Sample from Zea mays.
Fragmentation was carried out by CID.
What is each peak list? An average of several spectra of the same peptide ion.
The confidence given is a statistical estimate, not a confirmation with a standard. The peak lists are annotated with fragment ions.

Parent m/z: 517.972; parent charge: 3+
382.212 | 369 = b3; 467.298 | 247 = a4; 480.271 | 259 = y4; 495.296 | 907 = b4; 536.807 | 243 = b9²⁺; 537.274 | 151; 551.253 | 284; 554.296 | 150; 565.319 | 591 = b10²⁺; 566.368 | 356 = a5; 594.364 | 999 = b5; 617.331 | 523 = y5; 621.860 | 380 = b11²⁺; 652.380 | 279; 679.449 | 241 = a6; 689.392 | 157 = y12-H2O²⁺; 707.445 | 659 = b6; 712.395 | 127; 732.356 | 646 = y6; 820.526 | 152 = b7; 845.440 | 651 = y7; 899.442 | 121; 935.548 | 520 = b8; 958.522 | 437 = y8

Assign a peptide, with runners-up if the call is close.
RPQLVLLDHGLYK (firm)

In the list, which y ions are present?
y4, y5, y6, y7 and y8.

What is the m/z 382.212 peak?
Ion: b3. m/z: 382.212. Corresponds to the first 3 residues (RPQ), charge 1+.